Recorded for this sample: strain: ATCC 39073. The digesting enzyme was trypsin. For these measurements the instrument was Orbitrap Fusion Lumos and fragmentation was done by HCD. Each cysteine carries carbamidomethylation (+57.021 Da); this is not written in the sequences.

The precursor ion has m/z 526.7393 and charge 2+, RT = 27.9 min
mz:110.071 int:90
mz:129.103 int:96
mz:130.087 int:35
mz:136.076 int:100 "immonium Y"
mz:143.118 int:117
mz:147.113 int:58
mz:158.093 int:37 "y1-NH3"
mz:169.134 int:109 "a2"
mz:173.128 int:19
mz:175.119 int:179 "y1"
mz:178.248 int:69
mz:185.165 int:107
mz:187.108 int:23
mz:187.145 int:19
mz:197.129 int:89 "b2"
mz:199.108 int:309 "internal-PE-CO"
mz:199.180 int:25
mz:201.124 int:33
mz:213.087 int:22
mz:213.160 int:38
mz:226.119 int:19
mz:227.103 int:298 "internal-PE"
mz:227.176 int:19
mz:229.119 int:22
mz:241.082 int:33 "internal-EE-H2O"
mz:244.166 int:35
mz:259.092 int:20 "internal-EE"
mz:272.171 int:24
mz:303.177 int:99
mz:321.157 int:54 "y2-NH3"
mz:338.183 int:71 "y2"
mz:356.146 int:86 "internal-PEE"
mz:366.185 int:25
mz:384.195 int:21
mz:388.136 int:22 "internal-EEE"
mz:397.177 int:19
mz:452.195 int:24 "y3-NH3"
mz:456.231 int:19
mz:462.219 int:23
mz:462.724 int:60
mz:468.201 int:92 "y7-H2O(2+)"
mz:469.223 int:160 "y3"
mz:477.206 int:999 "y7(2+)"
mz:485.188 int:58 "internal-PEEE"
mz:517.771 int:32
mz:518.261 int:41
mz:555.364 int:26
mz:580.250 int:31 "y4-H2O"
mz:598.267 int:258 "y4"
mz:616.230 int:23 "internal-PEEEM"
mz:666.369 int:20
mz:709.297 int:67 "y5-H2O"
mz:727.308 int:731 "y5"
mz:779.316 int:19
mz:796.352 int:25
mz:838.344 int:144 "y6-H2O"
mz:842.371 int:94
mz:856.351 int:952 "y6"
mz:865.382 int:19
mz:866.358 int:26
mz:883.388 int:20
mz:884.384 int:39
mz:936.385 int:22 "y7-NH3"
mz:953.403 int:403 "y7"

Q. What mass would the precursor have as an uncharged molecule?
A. The expression (m/z − 1.00728) × 2 evaluates to 1051.464 Da.

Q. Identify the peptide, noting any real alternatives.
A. VPEEEMYR 99%